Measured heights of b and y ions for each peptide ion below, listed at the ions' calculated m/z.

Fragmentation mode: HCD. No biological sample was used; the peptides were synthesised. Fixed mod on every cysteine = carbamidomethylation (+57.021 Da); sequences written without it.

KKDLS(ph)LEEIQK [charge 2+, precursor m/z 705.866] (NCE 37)
147.11 | 100.0 [y1]
257.20 | 66.6 [b2]
275.17 | 88.9 [y2]
372.22 | 27.8 [b3]
388.26 | 72.2 [y3]
485.31 | 30.5 [b4]
512.24 | 11.1 [b8(2+)]
517.30 | 52.7 [y4]
646.34 | 30.5 [y5]
759.42 | 25.0 [y6]
1023.48 | 30.5 [b8]

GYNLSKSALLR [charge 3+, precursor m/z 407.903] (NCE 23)
175.12 | 5.0 [y1]
221.09 | 10.0 [b2]
288.20 | 7.0 [y2]
335.14 | 5.0 [b3]
344.23 | 3.0 [y6(2+)]
387.75 | 17.0 [y7(2+)]
401.29 | 10.0 [y3]
444.29 | 21.0 [y8(2+)]
472.32 | 5.0 [y4]
501.31 | 100.0 [y9(2+)]
559.36 | 14.0 [y5]
687.45 | 3.0 [y6]
774.48 | 6.0 [y7]
821.42 | 1.0 [b8]

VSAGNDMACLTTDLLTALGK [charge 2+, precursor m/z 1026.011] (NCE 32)
147.11 | 20.0 [y1]
187.11 | 22.0 [b2]
204.13 | 84.0 [y2]
258.14 | 5.0 [b3]
315.17 | 5.0 [b4]
317.22 | 68.0 [y3]
388.26 | 73.0 [y4]
429.21 | 11.0 [b5]
489.30 | 97.0 [y5]
602.39 | 49.0 [y6]
675.28 | 7.0 [b7]
715.47 | 41.0 [y7]
746.31 | 10.0 [b8]
830.50 | 25.0 [y8]
931.55 | 46.0 [y9]
1032.59 | 100.0 [y10]
1145.68 | 56.0 [y11]
1305.71 | 46.0 [y12]
1336.55 | 4.0 [b13]
1376.75 | 38.0 [y13]
1507.79 | 12.0 [y14]
1622.81 | 7.0 [y15]

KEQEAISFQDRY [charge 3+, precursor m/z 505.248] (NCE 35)
182.08 | 100.0 [y1]
258.14 | 5.0 [b2]
291.14 | 4.0 [y4(2+)]
293.65 | 5.0 [b5(2+)]
338.18 | 28.0 [y2]
364.67 | 11.0 [y5(2+)]
386.20 | 7.0 [b3]
393.70 | 8.0 [b7(2+)]
408.19 | 2.0 [y6(2+)]
453.21 | 36.0 [y3]
515.25 | 26.0 [b4]
581.27 | 80.0 [y4]
586.28 | 68.0 [b5]
666.83 | 1.0 [b11(2+)]
699.37 | 17.0 [b6]
728.34 | 34.0 [y5]
786.40 | 8.0 [b7]
815.37 | 61.0 [y6]
928.45 | 4.0 [y7]

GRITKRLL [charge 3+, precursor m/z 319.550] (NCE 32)
132.10 | 14.0 [y1]
214.13 | 100.0 [b2]
214.63 | 3.0 [b4(2+)]
245.19 | 4.0 [y2]
315.72 | 4.0 [y5(2+)]
327.21 | 25.0 [b3]
356.73 | 35.0 [b6(2+)]
401.29 | 48.0 [y3]
413.27 | 3.0 [b7(2+)]
428.26 | 9.0 [b4]
529.38 | 48.0 [y4]
556.36 | 13.0 [b5]
630.43 | 22.0 [y5]

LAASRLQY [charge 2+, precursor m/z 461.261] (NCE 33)
182.08 | 16.0 [y1]
185.13 | 31.0 [b2]
310.14 | 2.0 [y2]
499.30 | 4.0 [b5]
579.32 | 3.0 [y4]
612.38 | 2.0 [b6]
666.36 | 19.0 [y5]
737.39 | 100.0 [y6]
740.44 | 7.0 [b7]
808.43 | 69.0 [y7]

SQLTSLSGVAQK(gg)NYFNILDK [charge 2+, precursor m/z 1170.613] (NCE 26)
216.10 | 46.0 [b2]
262.14 | 33.0 [y2]
329.18 | 42.0 [b3]
375.22 | 64.0 [y3]
430.23 | 19.0 [b4]
488.31 | 24.0 [y4]
602.35 | 46.0 [y5]
630.35 | 17.0 [b6]
717.38 | 27.0 [b7]
749.42 | 23.0 [y6]
774.40 | 15.0 [b8]
855.94 | 14.0 [y14(2+)]
873.47 | 42.0 [b9]
912.48 | 36.0 [y7]
1006.53 | 41.0 [y17(2+)]
1026.53 | 53.0 [y8]
1063.07 | 30.0 [y18(2+)]
1268.66 | 39.0 [y9]
1396.72 | 34.0 [y10]
1467.76 | 100.0 [y11]
1566.83 | 19.0 [y12]
1623.85 | 54.0 [y13]
1710.88 | 51.0 [y14]

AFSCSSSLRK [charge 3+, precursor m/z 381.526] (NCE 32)
147.11 | 8.0 [y1]
219.11 | 10.0 [b2]
252.17 | 2.0 [y4(2+)]
295.68 | 2.0 [y5(2+)]
303.21 | 9.0 [y2]
339.20 | 2.0 [y6(2+)]
416.30 | 7.0 [y3]
419.22 | 21.0 [y7(2+)]
462.73 | 18.0 [y8(2+)]
503.33 | 16.0 [y4]
590.36 | 37.0 [y5]
677.39 | 100.0 [y6]
837.42 | 14.0 [y7]
924.46 | 9.0 [y8]